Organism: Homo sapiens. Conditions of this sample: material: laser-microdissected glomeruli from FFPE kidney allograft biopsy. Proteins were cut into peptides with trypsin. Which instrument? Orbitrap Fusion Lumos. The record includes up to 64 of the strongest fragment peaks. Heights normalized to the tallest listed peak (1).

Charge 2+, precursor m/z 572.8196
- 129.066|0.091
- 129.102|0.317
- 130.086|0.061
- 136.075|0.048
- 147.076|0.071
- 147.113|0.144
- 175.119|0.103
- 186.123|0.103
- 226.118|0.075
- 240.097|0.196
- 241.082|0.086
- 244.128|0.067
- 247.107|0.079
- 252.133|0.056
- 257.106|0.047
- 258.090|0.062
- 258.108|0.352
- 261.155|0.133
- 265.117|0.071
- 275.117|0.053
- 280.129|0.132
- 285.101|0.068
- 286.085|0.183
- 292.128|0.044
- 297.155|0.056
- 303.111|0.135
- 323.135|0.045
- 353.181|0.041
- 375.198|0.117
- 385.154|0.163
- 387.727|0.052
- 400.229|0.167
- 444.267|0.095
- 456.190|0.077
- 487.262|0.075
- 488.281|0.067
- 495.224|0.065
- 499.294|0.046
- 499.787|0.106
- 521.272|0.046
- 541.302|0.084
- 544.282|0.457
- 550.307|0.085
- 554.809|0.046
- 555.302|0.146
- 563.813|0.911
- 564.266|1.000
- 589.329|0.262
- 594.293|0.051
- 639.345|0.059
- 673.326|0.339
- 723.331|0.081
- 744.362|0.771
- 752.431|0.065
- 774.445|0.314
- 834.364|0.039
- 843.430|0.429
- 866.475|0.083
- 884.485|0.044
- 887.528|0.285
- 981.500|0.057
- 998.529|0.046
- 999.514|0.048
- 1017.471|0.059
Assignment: EQIK[+57.0215]TLNNK
Estimated confidence: 90%
Not ruled out: none
Formula: C48H85N15O17
Monoisotopic mass: 1143.6248 Da
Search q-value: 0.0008
Precursor neutral mass: 1143.625 Da
Residues the ladder does not order: E1-Q2
Peak identities: y_1-H2O = 129.102, y_1-NH3 = 130.086, y_1 = 147.113, b_2-H2O = 240.097, b_2-NH3 = 241.082, y_2-NH3 = 244.128, b_2 = 258.108, y_2 = 261.155, b_3-H2O = 353.181, y_3 = 375.198, y_6(2+) = 387.727, y_7(2+) = 444.267, y_4 = 488.281, y_8-H2O(2+) = 499.294, y_8-NH3(2+) = 499.787, precursor-H2O(2+) = 563.813, y_5 = 589.329, b_5-H2O = 639.345, b_6-H2O = 752.431, y_6 = 774.445, b_7-H2O = 866.475, b_7 = 884.485, y_7 = 887.528, b_8-NH3 = 981.500, b_8 = 998.529